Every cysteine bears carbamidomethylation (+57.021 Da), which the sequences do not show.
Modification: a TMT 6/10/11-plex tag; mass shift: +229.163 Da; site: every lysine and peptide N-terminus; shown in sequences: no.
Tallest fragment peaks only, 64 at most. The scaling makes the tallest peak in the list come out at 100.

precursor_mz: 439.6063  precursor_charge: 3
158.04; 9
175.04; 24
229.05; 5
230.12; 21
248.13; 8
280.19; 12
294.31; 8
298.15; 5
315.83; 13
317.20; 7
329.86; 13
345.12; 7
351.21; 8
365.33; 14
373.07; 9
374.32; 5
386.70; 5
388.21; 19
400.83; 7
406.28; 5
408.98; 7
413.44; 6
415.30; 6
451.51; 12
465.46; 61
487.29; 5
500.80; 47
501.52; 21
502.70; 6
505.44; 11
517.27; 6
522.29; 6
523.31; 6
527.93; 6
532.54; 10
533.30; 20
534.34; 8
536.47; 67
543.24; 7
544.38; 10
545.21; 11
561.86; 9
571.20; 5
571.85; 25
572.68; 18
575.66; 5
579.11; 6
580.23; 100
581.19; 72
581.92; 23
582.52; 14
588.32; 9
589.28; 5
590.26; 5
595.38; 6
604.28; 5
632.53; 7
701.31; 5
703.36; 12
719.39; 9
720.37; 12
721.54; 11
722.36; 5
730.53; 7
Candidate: KAAAEAAAR
Posterior probability: 99%
PTMs: only the fixed ones
Monoisotopic mass: 1315.7978 Da
Precursor mass error: -0.5 ppm
Identified fragments: y1-17 at 158.04; y1 at 175.04; b1^2+ at 294.31; y3 at 317.20; b2^2+ at 329.86; b3^2+ at 365.33; y4 at 388.21; b4^2+ at 400.83; b5^2+ at 465.46; b6^2+ at 500.80; y5 at 517.27; b7^2+ at 536.47; b8^2+ at 571.85; y6 at 588.32; y8 at 730.53

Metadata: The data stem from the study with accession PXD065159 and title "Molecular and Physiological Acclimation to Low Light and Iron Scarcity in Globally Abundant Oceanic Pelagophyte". Sampled organism(s): Pelagomonas calceolata. The sample was digested using trypsin. Measured on LTQ Orbitrap Velos (CID). MS2 resolution: low (0.5 m/z tolerance).